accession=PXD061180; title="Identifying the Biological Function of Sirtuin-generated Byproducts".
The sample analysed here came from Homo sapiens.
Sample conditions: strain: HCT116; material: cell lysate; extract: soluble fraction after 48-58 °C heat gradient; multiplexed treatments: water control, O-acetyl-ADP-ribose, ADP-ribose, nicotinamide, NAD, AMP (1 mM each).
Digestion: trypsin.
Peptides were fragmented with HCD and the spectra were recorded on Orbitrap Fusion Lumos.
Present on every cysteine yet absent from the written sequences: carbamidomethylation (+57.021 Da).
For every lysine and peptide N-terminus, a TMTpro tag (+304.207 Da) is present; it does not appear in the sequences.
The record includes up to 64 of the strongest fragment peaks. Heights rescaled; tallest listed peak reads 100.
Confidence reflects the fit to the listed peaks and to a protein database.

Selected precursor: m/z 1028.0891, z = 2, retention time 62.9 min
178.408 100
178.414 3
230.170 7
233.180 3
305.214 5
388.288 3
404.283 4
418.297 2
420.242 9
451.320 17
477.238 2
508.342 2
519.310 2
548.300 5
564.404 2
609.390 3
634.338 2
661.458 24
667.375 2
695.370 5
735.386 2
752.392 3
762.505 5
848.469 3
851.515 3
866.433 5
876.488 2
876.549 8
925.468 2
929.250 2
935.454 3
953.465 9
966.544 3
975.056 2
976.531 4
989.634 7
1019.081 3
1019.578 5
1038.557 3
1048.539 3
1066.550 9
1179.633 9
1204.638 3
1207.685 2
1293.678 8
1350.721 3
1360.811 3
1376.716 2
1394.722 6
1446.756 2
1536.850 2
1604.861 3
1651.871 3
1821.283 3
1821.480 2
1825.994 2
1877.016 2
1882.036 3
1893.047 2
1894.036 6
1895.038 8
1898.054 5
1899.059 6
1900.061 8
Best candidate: DQFGNSIINTPLK [confident]
Chemical formula: C80[13C]14H153N19[15N]4O27 | Calculated mass: 2054.1657 Da | Mass error: -1.0 ppm | Share of listed intensity explained: 43% | Cleavages seen: 12 of 12 | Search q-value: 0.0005 | Protein: Sentrin-specific protease 6 (SENP6, Q9GZR1) | Protein's organism: Homo sapiens | Neutral mass: 2054.164 Da | Residues the ladder does not order: none
Peak assignments: 305.214: tag ion; 420.242: b1; 451.320: y1; 548.300: b2; 564.404: y2; 661.458: y3; 667.375: a3; 695.370: b3; 752.392: b4; 762.505: y4; 866.433: b5; 876.549: y5; 925.468: a6; 935.454: b6-H2O; 953.465: b6; 989.634: y6; 1019.081: precursor-H2O^2; 1019.578: precursor-NH3^2; 1038.557: a7; 1048.539: b7-H2O; 1066.550: b7; 1179.633: b8; 1293.678: b9; 1360.811: y10; 1376.716: b10-H2O; 1394.722: b10; 1604.861: b12